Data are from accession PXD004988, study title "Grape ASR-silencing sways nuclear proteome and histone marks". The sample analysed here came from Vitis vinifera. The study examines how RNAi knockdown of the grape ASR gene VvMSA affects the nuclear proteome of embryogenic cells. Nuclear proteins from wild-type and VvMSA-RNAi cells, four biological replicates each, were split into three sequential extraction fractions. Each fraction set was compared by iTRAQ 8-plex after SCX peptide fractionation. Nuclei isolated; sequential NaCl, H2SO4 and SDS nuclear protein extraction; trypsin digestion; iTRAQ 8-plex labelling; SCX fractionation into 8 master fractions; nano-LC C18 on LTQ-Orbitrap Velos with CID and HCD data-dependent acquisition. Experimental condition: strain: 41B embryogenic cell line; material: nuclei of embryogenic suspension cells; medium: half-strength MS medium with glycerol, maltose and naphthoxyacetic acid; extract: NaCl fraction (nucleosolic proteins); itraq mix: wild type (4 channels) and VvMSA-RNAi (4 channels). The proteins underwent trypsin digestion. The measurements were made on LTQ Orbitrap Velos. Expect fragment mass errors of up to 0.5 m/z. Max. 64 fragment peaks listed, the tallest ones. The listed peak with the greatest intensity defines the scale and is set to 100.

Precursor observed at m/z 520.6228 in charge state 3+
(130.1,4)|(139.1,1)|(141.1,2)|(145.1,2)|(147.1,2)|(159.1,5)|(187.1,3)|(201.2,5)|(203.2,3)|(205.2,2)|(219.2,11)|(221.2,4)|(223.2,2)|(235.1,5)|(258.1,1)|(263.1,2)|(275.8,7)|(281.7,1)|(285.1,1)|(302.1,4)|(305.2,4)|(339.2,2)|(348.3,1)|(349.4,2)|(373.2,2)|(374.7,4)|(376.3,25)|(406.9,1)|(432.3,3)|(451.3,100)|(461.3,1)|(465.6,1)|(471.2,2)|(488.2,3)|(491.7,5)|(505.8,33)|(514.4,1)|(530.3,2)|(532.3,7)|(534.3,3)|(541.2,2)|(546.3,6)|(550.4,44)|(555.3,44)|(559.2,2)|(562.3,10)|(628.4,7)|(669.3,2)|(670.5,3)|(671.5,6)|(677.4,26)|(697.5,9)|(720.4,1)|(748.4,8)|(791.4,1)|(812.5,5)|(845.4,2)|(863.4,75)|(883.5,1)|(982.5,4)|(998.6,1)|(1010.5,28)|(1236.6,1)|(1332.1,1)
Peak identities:
451.3	y1
550.4	y2
275.8	y2++
697.5	y3
349.4	y3++
812.5	y4
883.5	y5
998.6	y6
376.3	b1
562.3	b2
677.4	b3
748.4	b4
374.7	b4++
863.4	b5
432.3	b5++
1010.5	b6
505.8	b6++
555.3	b7++
532.3	y2-H2O
546.3	b7-H2O++
534.3	a2
159.1	imm(W)
First choice: (itraq8)-AWDADFVK(itraq8)
Reliability: 0.99
Elemental formula: C59[13C]14H110N16[15N]2O19 | Explained intensity: 80% | Bonds covered: 7 of 7 | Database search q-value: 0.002 | Neutral mass: 1558.847 Da